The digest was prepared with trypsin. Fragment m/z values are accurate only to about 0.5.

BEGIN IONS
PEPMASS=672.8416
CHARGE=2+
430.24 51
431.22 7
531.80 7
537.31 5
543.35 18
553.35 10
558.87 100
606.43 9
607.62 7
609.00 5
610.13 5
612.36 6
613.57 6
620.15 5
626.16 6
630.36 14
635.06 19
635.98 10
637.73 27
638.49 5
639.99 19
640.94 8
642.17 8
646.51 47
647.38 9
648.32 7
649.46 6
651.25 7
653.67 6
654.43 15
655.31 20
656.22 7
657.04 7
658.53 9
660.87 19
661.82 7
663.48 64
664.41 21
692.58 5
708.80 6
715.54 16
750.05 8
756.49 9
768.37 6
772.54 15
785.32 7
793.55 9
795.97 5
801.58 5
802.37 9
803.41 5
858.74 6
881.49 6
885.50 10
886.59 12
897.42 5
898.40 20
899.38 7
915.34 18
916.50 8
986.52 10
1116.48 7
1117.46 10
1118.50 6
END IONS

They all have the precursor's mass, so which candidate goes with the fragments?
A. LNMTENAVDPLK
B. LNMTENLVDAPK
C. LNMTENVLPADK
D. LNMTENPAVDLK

C, namely LNMTENVLPADK. Matched b and y ions: 6 for A, 8 for B, 10 for C and 6 for D.

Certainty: secure
Labelled peaks:
- parent-H2O++, 663.48
- y4, 430.24
- b8-NH3, 898.40
- b8, 915.34
- y5, 543.35
- y10, 1117.46
- y9, 986.52
- y8, 885.50
- b7, 802.37
- y7, 756.49
- b8 13C, 916.50
- y4 13C, 431.22
- b7-NH3, 785.32
- b8-NH3 13C, 899.38
- y10 13C, 1118.50
- b8-H2O, 897.42
- b7 13C, 803.41